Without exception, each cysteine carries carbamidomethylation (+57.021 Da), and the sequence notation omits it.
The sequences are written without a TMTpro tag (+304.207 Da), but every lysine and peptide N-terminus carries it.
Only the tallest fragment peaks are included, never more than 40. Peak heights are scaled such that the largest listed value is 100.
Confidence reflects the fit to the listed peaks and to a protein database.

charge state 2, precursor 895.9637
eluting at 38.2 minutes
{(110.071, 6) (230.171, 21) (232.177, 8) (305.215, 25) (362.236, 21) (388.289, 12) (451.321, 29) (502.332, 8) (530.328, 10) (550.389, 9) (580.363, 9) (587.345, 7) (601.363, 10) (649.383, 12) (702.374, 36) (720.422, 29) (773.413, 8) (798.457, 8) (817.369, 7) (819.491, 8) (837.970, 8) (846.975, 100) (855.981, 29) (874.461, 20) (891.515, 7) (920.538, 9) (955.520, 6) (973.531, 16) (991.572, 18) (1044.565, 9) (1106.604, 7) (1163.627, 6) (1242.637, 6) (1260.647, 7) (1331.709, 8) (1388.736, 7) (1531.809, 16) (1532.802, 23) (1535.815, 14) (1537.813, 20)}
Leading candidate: GPAGDATVAS(+79.97)EK [99%]
Chemical formula: C61[13C]14H126N15[15N]4O28P
Precursor mass error: +1.1 ppm
Matched intensity: 66%
Source protein: Neutral amino acid transporter B(0) (SLC1A5, Q15758)
Protein positions: 526-537
Taxon: Homo sapiens
Neutral mass: 1789.913 Da
Stretches of unproven order: P2-A3
Matched peaks: y1 +K (451.321) | y2 +E (580.363) | b1 +G (362.236) | b3 +PA (530.328) | b4 +G (587.345) | b5 +D (702.374) | b6 +A (773.413) | b7 +T (874.461) | b8 +V (973.531) | b9 +A (1044.565) | y3-H3PO4 (649.383) | y4-H3PO4 (720.422) | y5-H3PO4 (819.491) | y6-H3PO4 (920.538) | y7-H3PO4 (991.572) | y8-H3PO4 (1106.604) | y9-H3PO4 (1163.627) | y11-H3PO4 (1331.709) | b8-H2O (955.520) | b11-H3PO4 (1242.637) | a3 (502.332) | precursor-H3PO4²⁺ (846.975) | cleaved tag (305.215)

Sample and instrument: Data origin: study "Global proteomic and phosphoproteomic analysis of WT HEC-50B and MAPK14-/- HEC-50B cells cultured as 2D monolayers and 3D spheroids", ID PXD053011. Sampled organism(s): Homo sapiens. Recorded for this sample: strain: HEC-50B; material: cells; time: 12 days culture; extract: phosphopeptides (Fe-NTA enrichment); mixed conditions: wild type and MAPK14 knockout, 2D monolayer and 3D spheroid; fraction: 3. The proteins had been digested by trypsin. MS/MS on Orbitrap Exploris 480, fragmentation by HCD.